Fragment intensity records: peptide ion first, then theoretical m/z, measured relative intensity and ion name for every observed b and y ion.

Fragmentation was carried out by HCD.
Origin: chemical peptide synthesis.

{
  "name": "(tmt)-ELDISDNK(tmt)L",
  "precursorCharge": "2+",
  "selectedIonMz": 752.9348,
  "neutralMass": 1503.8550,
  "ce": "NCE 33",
  "mass": [359.213,472.297,489.360,587.324,603.403,687.387,700.408,718.430,787.440,805.462,902.467,918.546,1016.510,1033.573,1146.657],
  "height": [49,26,14,100,74,49,25,13,15,38,58,57,10,21,19],
  "ion": ["b1","b2","y2","b3","y3","b8 2+","b4","y4","b5","y5","b6","y6","b7","y7","y8"]
}

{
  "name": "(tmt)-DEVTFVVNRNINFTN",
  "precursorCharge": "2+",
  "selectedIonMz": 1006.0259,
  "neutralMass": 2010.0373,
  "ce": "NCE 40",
  "mass": [133.061,345.197,381.177,474.240,573.308,645.356,674.356,702.378,758.920,815.941,821.424,920.493,992.491,1019.561,1091.559,1133.604,1190.628,1337.696,1438.744],
  "height": [4,87,3,100,44,12,54,8,4,10,83,53,5,17,5,8,4,4,5],
  "ion": ["y1","b1","y3","b2","b3","b9 2+","b4","b10 2+","b11 2+","b12 2+","b5","b6","y8","b7","y9","b8","y10","y11","y12"]
}

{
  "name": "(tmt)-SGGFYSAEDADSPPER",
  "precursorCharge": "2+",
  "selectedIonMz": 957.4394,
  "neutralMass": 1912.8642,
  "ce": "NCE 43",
  "mass": [175.119,304.162,317.202,374.224,401.214,431.245,498.267,578.314,585.299,700.326,741.377,771.363,828.409,886.390,899.446,1028.489,1086.470,1143.516,1173.502,1214.553,1329.580,1336.565],
  "height": [41,2,14,9,10,23,34,27,100,2,17,15,13,4,6,4,1,9,2,2,5,1],
  "ion": ["y1","y2","b1","b2","y3","b3","y4","b4","y5","y6","b5","y7","b6","y8","b7","b8","y10","b9","y11","b10","b11","y12"]
}

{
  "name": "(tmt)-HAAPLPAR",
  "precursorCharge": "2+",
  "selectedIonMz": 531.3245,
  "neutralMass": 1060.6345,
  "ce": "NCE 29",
  "mass": [175.119,343.209,360.224,367.229,408.750,438.266,444.269,509.303,553.346,624.383,695.420,719.440,887.530],
  "height": [67,13,6,72,9,44,6,75,57,46,100,70,43],
  "ion": ["y1","y3","b5 2+","b1","b6 2+","b2","b7 2+","b3","y5","y6","y7","b5","b7"]
}

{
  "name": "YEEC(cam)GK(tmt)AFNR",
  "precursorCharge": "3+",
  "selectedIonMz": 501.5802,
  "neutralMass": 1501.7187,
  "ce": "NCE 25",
  "mass": [175.119,289.162,293.113,422.156,432.766,436.230,461.277,498.737,507.267,534.255,541.292,605.814,670.335],
  "height": [3,2,23,4,2,4,20,2,8,1,31,100,30],
  "ion": ["y1","y2","b2","b3","y5 2+","y3","y6 2+","b6 2+","y4","b7 2+","y7 2+","y8 2+","y9 2+"]
}